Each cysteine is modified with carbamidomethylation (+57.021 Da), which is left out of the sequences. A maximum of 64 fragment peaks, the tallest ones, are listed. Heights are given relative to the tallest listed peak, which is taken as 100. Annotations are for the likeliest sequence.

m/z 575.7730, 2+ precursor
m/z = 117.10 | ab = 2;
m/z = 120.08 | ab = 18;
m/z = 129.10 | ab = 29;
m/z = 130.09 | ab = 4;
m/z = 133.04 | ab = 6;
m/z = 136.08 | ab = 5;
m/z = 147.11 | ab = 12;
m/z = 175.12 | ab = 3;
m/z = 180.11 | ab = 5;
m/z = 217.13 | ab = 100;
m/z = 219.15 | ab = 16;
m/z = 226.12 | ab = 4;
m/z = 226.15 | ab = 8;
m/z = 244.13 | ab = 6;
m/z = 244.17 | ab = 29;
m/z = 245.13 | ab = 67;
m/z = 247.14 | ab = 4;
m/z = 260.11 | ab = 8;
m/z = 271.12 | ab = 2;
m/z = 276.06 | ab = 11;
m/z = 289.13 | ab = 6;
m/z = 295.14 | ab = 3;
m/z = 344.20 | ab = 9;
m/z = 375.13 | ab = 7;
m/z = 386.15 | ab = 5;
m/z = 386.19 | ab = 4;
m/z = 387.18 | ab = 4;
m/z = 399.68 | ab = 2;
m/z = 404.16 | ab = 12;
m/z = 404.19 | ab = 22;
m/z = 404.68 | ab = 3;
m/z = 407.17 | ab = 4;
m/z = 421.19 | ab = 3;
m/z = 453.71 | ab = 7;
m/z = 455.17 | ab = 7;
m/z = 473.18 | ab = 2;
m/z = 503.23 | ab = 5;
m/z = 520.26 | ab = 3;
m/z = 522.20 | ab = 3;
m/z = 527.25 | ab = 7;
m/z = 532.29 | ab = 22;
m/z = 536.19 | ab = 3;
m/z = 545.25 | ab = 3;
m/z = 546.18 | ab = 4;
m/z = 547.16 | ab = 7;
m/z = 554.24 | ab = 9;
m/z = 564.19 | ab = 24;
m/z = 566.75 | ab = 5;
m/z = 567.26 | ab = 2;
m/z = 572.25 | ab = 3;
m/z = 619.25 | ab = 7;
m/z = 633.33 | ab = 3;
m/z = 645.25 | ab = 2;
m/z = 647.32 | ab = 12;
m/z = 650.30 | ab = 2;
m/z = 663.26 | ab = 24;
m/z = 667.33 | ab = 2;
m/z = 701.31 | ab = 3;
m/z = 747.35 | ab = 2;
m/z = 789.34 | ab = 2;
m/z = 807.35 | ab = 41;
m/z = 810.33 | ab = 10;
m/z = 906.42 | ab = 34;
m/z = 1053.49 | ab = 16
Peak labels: 120.08 [imm. F], 129.10 [y1-H2O], 130.09 [y1-NH3], 133.04 [imm. C(cam)], 147.11 [y1], 217.13 [a2], 219.15 [int. FV-CO], 226.15 [y2-H2O], 244.13 [int. DK], 244.17 [y2], 245.13 [b2], 247.14 [int. FV], 260.11 [int. VC], 276.06 [int. CD], 289.13 [int. KC], 344.20 [b3], 375.13 [int. VCD], 386.19 [y3-H2O], 404.16 [int. CDK], 404.19 [y3], 407.17 [int. FVC], 453.71 [y7++], 503.23 [int. VCDK], 527.25 [y8++], 532.29 [y4], 564.19 [int. CDKC], 567.26 [precursor-NH3++], 619.25 [b5], 647.32 [y5], 747.35 [b6], 789.34 [y6-H2O], 807.35 [y6], 906.42 [y7], 1053.49 [y8]
First choice: PFVCDKCPK - confident, 99%
PTMs: only the fixed ones
Formula: C50H79N13O14S2
Calculated mass: 1149.5311 Da
Precursor error: +0.3 ppm
Bond coverage: 8 of 8
Observed mass: 1149.531 Da
Residues the ladder does not order: none

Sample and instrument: The sample: run type: standard. The technique used to fragment the peptides was HCD. The sample consists of synthetic peptides.